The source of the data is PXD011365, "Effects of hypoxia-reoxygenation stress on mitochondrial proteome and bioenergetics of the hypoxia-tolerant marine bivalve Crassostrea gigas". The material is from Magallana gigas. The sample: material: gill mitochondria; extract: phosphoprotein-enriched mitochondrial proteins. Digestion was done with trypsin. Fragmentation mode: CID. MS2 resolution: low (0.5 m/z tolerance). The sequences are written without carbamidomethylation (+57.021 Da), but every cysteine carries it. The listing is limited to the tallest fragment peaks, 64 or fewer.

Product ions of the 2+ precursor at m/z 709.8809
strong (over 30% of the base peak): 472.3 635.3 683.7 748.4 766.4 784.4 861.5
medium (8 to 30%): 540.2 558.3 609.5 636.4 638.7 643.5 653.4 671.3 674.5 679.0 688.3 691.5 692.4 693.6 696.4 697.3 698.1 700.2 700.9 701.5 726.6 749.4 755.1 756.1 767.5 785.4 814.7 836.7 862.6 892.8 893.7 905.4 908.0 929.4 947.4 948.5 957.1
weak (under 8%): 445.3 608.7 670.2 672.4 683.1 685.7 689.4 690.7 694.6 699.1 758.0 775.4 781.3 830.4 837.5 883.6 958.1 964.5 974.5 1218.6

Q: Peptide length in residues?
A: 12 residues long.

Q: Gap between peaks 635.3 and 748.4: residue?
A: The distance between the peaks is 113.1, which fits the residue mass of leucine or isoleucine (L/I), 113.1.

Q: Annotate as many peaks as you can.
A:
472.3  y4
635.3  y5
748.4  y6
861.5  y7
974.5  y8
1218.6  y10
445.3  b4
558.3  b5
671.3  b6
784.4  b7
947.4  b8
540.2  b5-H2O
653.4  b6-H2O
766.4  b7-H2O
929.4  b8-H2O
700.9  p-H2O++
636.4  y5 isotope
672.4  b6 isotope
749.4  y6 isotope
767.5  b7-H2O isotope
785.4  b7 isotope
862.6  y7 isotope
948.5  b8 isotope

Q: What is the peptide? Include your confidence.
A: TVDEIIIYPAER, 99%